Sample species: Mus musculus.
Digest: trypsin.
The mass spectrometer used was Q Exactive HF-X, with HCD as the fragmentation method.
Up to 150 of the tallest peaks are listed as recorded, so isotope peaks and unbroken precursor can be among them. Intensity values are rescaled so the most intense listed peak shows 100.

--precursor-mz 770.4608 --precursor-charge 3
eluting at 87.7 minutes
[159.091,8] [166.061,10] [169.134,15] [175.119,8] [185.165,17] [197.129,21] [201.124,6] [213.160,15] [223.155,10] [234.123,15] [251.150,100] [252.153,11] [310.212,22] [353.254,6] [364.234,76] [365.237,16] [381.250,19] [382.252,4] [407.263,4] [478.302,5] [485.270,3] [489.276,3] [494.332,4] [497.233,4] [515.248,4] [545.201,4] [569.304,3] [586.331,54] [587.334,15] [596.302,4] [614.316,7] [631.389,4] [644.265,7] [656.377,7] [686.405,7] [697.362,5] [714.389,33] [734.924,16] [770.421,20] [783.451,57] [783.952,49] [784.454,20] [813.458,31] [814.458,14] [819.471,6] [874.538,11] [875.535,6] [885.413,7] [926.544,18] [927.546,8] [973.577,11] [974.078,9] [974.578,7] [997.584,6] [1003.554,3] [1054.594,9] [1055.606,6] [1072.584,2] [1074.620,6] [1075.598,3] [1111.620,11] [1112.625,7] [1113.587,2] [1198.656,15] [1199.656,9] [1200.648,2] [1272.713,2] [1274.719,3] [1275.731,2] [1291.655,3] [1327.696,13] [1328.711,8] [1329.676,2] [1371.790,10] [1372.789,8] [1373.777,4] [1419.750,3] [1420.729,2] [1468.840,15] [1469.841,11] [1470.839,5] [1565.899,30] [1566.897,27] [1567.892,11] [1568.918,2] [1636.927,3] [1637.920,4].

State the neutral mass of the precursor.
It is 2308.361 Da, since (m/z − 1.00728) × 3 gives that value.

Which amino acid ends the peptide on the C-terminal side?
K = lysine.

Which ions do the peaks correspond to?
y3 +LFK 407.263; y7 874.538; y9 +AE 1074.620; y12 +PSL 1371.790; y12²⁺ 686.405; y13 +P 1468.840; y13²⁺ 734.924; y14 +P 1565.899; y14²⁺ 783.451; y15 +A 1636.927; y18²⁺ +PVI 973.577; b2 +LH 251.150; b3 +I 364.234; a2 223.155; int(PV-CO) 169.134; int(VI-CO) 185.165; int(PV) 197.129; int(SL) 201.124; int(VI) 213.160; int(IPV) 310.212; int(PVIA) 381.250; int(PVIAP) 478.302; b2 iso1 252.153; b3 iso1 365.237; int(PVIA) iso1 382.252; y14²⁺ iso1 783.952; y14²⁺ iso2 784.454; y7 iso1 875.535; y18²⁺ iso1 974.078; y18²⁺ iso2 974.578; y12 iso1 1372.789; y13 iso1 1469.841; y13 iso2 1470.839; y14 iso1 1566.897; y14 iso2 1567.892; y15 iso1 1637.920

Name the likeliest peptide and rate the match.
LHIPVIAPPPSLAEPLKELFK
Certainty: confident, 99%

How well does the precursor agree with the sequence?
Theoretical m/z = 770.4592, thus error = +2.0 ppm.

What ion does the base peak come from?
m/z 251.150 is due to b2, that is, the first 2 residues (LH), charge 1+.

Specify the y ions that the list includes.
y3, y7, y9, y12, y13, y14, y15 and y18.